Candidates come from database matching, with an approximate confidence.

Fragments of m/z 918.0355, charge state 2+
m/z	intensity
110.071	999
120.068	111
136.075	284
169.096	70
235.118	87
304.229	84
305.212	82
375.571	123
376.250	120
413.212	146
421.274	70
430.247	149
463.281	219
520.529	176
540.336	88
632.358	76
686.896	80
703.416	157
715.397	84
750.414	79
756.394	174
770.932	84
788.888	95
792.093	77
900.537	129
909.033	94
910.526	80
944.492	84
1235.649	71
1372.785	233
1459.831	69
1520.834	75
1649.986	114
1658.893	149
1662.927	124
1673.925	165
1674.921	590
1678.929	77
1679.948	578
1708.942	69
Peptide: (tmtpro)-ASPSK(tmtpro)PASAPASR
ID confidence: 90%
Competing matches: -
Elemental formula: C67[13C]14H137N19[15N]4O24; Theoretical neutral mass: 1834.0558 Da; Mass error: +0.4 ppm; Cleavages seen: 4 of 12; Species: Homo sapiens; Observed mass: 1834.056 Da; Order not shown by the fragments: P3-K5, P6-A9, P10-R13
What each peak is: 305.212 is whole tag | 376.250 is b1 | 413.212 is y4-NH3 | 430.247 is y4 | 463.281 is b2 | 686.896 is y11++ | 703.416 is b9++ | 756.394 is y8 | 909.033 is prec-H2O++ | 1372.785 is y11 | 1459.831 is y12

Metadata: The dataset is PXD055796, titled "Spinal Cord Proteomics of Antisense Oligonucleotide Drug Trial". Source organism: Homo sapiens. Conditions of this sample: run type: fraction series; material: spinal cord tissue; extract: high-pH reversed-phase peptide fraction; fraction: 06. The enzyme used for digestion was trypsin. Spectra were recorded on Orbitrap Astral using HCD fragmentation.